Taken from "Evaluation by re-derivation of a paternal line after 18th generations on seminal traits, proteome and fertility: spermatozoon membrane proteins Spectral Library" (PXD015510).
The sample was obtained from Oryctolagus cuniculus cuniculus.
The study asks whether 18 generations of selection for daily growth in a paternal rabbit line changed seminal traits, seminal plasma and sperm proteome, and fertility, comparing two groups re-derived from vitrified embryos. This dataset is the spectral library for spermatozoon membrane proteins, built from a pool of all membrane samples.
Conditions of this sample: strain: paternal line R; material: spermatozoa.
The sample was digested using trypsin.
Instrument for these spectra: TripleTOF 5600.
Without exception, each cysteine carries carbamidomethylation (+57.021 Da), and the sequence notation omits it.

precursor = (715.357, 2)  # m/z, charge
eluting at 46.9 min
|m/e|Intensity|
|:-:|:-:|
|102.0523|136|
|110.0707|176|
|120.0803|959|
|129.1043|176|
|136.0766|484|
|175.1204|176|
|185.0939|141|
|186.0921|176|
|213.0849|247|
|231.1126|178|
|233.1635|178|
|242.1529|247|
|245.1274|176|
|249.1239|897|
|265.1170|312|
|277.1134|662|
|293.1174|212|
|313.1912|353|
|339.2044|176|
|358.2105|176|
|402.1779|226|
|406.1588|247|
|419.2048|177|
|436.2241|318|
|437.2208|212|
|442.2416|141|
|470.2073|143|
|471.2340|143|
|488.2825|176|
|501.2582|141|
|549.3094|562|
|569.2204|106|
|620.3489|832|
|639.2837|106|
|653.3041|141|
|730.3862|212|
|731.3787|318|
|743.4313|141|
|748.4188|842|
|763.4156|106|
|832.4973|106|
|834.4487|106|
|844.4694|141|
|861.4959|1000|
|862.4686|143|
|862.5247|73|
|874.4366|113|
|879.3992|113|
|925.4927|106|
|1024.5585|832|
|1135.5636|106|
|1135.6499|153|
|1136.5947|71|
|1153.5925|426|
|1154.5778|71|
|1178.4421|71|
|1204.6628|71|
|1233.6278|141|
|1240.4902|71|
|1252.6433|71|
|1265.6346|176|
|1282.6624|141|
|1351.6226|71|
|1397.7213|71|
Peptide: FEEYLQAIFNR
Estimated confidence: very high, 99%
Lower-ranked matches: none
Molecular formula: C67H96N16O19
Intensity explained: 59%
Backbone bonds with an ion: 9 of 10
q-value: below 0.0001
Protein match: Unconventional myosin-Id (MYO1D, G1SVB5)
Position in protein: 787-797
Measured neutral mass: 1428.699 Da
Order not shown by the fragments: F9-N10
Fragment ions: 120.0803 (immonium F), 136.0766 (immonium Y), 175.1204 (y1+), 249.1239 (a2+), 277.1134 (b2+), 406.1588 (b3+), 419.2048 (y3-NH3+), 436.2241 (y3+), 549.3094 (y4+), 569.2204 (b4+), 620.3489 (y5+), 731.3787 (y6-NH3+), 748.4188 (y6+), 844.4694 (y7-NH3+), 861.4959 (y7+), 1024.5585 (y8+), 1136.5947 (y9-NH3+), 1153.5925 (y9+), 1265.6346 (y10-NH3+), 1282.6624 (y10+)